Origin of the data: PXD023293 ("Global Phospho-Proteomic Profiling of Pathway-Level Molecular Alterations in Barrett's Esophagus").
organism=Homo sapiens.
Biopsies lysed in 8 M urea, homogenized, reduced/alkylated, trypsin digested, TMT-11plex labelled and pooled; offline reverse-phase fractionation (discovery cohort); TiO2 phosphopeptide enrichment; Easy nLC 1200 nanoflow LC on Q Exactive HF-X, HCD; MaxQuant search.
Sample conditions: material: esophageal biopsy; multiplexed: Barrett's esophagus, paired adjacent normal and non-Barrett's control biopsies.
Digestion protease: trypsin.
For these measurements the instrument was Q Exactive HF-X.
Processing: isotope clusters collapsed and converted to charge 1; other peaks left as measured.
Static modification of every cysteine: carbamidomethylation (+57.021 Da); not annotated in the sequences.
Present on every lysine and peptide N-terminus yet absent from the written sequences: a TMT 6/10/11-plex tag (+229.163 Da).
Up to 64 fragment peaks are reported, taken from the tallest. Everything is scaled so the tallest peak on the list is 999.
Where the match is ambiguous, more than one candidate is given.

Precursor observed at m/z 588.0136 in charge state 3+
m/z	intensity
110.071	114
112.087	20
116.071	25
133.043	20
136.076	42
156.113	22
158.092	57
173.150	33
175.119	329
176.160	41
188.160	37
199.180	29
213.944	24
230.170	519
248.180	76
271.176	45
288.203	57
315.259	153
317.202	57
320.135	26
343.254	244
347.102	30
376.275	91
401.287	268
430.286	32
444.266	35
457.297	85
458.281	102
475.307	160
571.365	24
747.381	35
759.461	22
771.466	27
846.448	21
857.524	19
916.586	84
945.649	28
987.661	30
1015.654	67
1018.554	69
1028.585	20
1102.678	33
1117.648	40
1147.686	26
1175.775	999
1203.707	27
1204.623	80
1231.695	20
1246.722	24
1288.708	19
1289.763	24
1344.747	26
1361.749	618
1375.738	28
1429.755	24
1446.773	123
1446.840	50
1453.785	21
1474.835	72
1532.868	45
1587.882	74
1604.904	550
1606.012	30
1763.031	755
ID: SLEKVCADLIR [99%]
Molecular formula: C71[13C]8H138N18[15N]2O22S
Calculated monoisotopic mass: 1761.0224 Da
Precursor mass error: -2.0 ppm
Share of listed intensity explained: 36%
Observed mass: 1761.019 Da
Matched peaks:
112.087 R-NH3 immonium
133.043 C(cam) immonium
158.092 y1-NH3
175.119 y1
230.170 cleaved tag
271.176 y2-NH3
288.203 y2
317.202 b1
347.102 internal CAD
401.287 y3
430.286 b2
747.381 y6
846.448 y7
916.586 b4
987.661 a5
1015.654 b5
1203.707 y8
1246.722 b7
1361.749 b8
1446.840 a9
1474.835 b9